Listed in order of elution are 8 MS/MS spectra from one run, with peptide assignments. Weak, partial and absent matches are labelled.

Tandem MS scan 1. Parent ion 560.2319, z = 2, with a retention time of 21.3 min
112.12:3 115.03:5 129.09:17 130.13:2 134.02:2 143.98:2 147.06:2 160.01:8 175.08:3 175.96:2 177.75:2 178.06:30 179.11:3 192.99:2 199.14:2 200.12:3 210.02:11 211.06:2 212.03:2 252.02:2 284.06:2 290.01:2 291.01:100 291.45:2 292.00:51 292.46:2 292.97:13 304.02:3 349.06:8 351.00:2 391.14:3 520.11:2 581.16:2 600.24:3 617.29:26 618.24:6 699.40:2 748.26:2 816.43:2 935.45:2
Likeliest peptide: C(+39.99)C(+57.02)AKPESER
Est. probability: 75%
What each peak is: 175.08 y1, 391.14 y3, 617.29 y5, 304.02 b2, 618.24 y5 M+1

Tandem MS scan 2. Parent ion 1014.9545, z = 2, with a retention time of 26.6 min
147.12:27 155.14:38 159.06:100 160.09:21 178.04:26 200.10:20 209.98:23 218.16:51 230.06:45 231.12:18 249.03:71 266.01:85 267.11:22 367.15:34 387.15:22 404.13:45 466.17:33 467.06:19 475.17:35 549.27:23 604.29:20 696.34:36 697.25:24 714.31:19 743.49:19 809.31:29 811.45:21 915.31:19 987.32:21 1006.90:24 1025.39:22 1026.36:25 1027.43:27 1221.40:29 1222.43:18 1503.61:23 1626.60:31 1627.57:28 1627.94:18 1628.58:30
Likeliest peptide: HQTVTQNTN(+0.98)GNNDEAWAK
Est. probability: 80%
Other contenders: HQTVTQ(+0.98)NTNGNNDEAWAK (10%)
What each peak is, taking the likeliest candidate: 147.12 y1, 218.16 y2, 404.13 y3, 475.17 y4, 604.29 y5, 266.01 b2, 367.15 b3, 466.17 b4, 809.31 b7, 1025.39 b9, 200.10 y2-H2O, 387.15 y3-NH3, 987.32 y9-NH3, 249.03 b2-NH3, 549.27 b5-H2O, 1006.90 prec-NH3^2+, 159.06 Imm-W

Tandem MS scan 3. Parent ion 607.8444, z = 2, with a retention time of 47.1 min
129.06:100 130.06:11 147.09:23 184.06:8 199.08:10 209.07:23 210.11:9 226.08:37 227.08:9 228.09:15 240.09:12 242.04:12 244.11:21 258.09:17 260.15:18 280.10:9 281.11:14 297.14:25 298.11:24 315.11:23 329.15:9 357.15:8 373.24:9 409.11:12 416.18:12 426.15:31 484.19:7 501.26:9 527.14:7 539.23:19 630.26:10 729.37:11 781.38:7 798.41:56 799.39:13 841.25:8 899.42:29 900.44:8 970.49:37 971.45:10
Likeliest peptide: KAIGDTLEAAPK as its M+1 isotope
Est. probability: 90%
Order taken from the database: K1-D5, T6-A9
What each peak is: 147.09 y1, 244.11 y2, 315.11 y3, 729.37 y7, 899.42 b9, 970.49 b10, 129.06 y1-H2O, 226.08 y2-H2O, 297.14 y3-H2O, 900.44 b9 M+1, 971.45 b10 M+1

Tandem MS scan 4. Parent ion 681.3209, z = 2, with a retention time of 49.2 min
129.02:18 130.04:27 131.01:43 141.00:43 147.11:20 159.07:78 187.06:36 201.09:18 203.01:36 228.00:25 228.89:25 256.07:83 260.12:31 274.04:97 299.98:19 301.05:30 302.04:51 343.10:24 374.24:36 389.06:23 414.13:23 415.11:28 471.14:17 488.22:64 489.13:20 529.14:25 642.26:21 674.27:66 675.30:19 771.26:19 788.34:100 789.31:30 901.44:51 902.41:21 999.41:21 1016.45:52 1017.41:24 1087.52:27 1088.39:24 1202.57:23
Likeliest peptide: ASDADLN(+0.98)WNNLK
Est. probability: 60%
Other contenders: ASDADLNWN(+0.98)NLK (15%)
What each peak is, taking the likeliest candidate: 147.11 y1, 260.12 y2, 374.24 y3, 488.22 y4, 674.27 y5, 789.31 y6, 902.41 y7, 1017.41 y8, 274.04 b3, 129.02 y1-H2O, 130.04 y1-NH3, 471.14 y4-NH3, 999.41 y8-H2O, 141.00 b2-H2O, 256.07 b3-H2O, 131.01 a2, 159.07 Imm-W, 489.13 y4 M+1, 675.30 y5 M+1

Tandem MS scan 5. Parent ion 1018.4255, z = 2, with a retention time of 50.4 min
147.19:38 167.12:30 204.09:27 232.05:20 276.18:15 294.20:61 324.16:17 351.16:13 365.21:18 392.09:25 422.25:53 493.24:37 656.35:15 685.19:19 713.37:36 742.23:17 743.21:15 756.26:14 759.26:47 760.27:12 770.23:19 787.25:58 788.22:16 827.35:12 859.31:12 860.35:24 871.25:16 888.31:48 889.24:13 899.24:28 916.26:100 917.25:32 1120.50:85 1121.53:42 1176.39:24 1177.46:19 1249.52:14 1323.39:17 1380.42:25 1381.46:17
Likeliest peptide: C(+57.02)AC(+57.02)SNH(+57.02)EPYFGYAGAFK
Est. probability: 70%
What each peak is: 147.19 y1, 294.20 y2, 365.21 y3, 422.25 y4, 493.24 y5, 656.35 y6, 713.37 y7, 860.35 y8, 1120.50 y10, 1249.52 y11, 232.05 b2, 392.09 b3, 787.25 b6, 916.26 b7, 1176.39 b9, 1323.39 b10, 1380.42 b11, 276.18 y2-H2O, 770.23 b6-NH3, 899.24 b7-NH3, 204.09 a2, 759.26 a6, 888.31 a7, 788.22 b6 M+1, 917.25 b7 M+1, 1121.53 y10 M+1, 1177.46 b9 M+1, 1381.46 b11 M+1

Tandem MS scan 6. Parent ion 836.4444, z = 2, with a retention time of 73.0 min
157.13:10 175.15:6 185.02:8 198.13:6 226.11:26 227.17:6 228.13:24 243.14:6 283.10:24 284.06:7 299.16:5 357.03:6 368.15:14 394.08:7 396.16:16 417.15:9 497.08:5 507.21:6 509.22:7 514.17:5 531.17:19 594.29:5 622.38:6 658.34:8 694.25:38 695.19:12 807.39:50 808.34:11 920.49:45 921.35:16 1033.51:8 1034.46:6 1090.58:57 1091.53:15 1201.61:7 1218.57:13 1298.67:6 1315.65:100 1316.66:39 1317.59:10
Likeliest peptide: (+43.01)-ALEPQGLLLYNGNAR
Est. probability: 75%
What each peak is: 175.15 y1, 417.15 y4, 531.17 y5, 694.25 y6, 807.39 y7, 920.49 y8, 1033.51 y9, 1090.58 y10, 1218.57 y11, 1315.65 y12, 658.34 y12^2+, 357.03 b3, 157.13 y1-H2O, 514.17 y5-NH3, 1201.61 y11-NH3, 1298.67 y12-NH3, 622.38 b6-NH3, 228.13 b2 or y2-H2O, 695.19 y6 M+1, 808.34 y7 M+1, 921.35 y8 M+1, 1034.46 y9 M+1, 1091.53 y10 M+1, 1316.66 y12 M+1

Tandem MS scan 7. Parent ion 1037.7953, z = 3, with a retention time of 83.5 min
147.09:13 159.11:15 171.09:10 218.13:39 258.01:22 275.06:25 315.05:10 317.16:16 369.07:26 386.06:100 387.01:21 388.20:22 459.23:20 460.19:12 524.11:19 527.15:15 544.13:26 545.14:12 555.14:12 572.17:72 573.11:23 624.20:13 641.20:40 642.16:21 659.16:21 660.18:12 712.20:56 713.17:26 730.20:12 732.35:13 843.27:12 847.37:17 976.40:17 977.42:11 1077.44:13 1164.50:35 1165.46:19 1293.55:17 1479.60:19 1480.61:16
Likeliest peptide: C(+57.02)NQ(-17.03)WSALSGGILTC(+57.02)TGEESTEDC(+57.02)IAAVAK
Est. probability: 45%
Other contenders: C(+57.02)N(-17.03)QWSALSGGILTC(+57.02)TGEESTEDC(+57.02)IAAVAK (25%)
What each peak is, taking the likeliest candidate: 147.09 y1, 218.13 y2, 317.16 y3, 388.20 y4, 459.23 y5, 732.35 y7, 847.37 y8, 976.40 y9, 1077.44 y10, 1164.50 y11, 1293.55 y12, 1479.60 y14, 275.06 b2, 386.06 b3, 572.17 b4, 659.16 b5, 730.20 b6, 843.27 b7, 258.01 b2-NH3, 369.07 b3-NH3, 555.14 b4-NH3, 641.20 b5-H2O, 712.20 b6-H2O, 544.13 a4, 159.11 Imm-W, 387.01 b3 M+1, 573.11 b4 M+1, 977.42 y9 M+1, 1165.46 y11 M+1, 1480.61 y14 M+1

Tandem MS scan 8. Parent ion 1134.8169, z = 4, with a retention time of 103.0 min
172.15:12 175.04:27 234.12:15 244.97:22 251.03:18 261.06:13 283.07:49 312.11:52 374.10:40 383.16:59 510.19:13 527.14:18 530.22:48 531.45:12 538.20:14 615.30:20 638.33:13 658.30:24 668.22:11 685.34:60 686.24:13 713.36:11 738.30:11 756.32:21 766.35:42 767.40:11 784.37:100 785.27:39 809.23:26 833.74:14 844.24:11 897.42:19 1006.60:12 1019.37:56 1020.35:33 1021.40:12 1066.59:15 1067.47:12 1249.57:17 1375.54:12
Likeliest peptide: LHTDAFVPGQPFELQFLVLENEYQVFVNNKPIC(+47.98)QFAHR
Est. probability: 40%
What each peak is: 175.04 y1, 312.11 y2, 383.16 y3, 530.22 y4, 658.30 y5, 809.23 y6, 1019.37 y8, 1375.54 y11, 738.30 y12^2+, 1006.60 y16^2+, 1249.57 y20^2+, 251.03 b2, 234.12 b4^2+, 538.20 b5, 685.34 b6, 784.37 b7, 1066.59 b10, 668.22 b6-NH3, 766.35 b7-H2O, 756.32 a7, 510.19 a5 or y8^2+, 686.24 b6 M+1, 767.40 b7-H2O M+1, 785.27 b7 M+1, 1020.35 y8 M+1, 1067.47 b10 M+1

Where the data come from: The peptides result from digestion with trypsin. These are HCD spectra. Fragment masses are of low resolution, good to about 0.5 m/z.